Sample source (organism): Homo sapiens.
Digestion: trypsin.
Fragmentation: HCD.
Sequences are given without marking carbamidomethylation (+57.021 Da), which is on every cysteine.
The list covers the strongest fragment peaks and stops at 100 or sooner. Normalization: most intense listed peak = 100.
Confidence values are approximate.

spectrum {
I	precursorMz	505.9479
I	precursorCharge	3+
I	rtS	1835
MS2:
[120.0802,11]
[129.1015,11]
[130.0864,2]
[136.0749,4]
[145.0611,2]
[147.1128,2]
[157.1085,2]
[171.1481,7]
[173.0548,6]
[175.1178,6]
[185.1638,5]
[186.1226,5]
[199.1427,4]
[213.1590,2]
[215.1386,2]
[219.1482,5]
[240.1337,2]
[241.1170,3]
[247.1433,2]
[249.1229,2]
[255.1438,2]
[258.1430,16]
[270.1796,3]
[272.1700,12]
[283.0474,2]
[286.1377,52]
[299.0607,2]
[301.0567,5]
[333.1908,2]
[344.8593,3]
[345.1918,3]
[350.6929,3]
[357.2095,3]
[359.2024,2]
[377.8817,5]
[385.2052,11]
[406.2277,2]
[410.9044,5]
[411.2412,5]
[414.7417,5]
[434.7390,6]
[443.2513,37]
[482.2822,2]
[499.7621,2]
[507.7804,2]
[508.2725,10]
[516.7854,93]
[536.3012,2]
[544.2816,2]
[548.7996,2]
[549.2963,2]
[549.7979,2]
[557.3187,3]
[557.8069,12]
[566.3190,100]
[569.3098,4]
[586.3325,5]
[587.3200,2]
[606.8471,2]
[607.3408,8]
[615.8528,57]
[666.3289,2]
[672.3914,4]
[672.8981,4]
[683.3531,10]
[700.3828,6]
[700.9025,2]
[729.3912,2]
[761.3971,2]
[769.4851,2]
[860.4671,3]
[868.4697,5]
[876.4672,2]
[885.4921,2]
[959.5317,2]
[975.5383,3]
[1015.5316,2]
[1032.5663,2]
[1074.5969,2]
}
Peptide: DGLVVFGKNSARPR 99%
Formula: C66H110N22O19; Precursor mass error: -6.5 ppm; Taxon: Homo sapiens
Identified fragments:
m/z 120.0802: imm. F
m/z 145.0611: a2
m/z 157.1085: y1-H2O
m/z 171.1481: int(VV-CO)
m/z 173.0548: b2
m/z 175.1178: y1
m/z 185.1638: int(LV-CO)
m/z 186.1226: int(GK)
m/z 199.1427: int(VV)
m/z 213.1590: int(LV)
m/z 219.1482: int(VF-CO)
m/z 247.1433: int(VF)
m/z 255.1438: y2-NH3
m/z 258.1430: a3
m/z 270.1796: int(GLV)
m/z 272.1700: y2
m/z 286.1377: b3
m/z 333.1908: int(FGK)
m/z 350.6929: y6++
m/z 357.2095: a4
m/z 385.2052: b4
m/z 406.2277: y7-NH3++
m/z 410.9044: y11+++
m/z 411.2412: y3-NH3
m/z 414.7417: y7++
m/z 434.7390: y8-NH3++
m/z 443.2513: y8++
m/z 482.2822: y4-NH3
m/z 507.7804: y9-H2O++
m/z 508.2725: y9-NH3++
m/z 516.7854: y9++
m/z 557.3187: y10-H2O++
m/z 557.8069: y10-NH3++
m/z 566.3190: y10++
m/z 569.3098: y5-NH3
m/z 586.3325: y5
m/z 606.8471: y11-H2O++
m/z 607.3408: y11-NH3++
m/z 615.8528: y11++
m/z 672.3914: y12++
m/z 672.8981: y12++ M+1
m/z 683.3531: y6-NH3
m/z 700.3828: y6
m/z 700.9025: y13++
m/z 868.4697: y8-NH3
m/z 885.4921: y8
m/z 1015.5316: y9-NH3
m/z 1032.5663: y9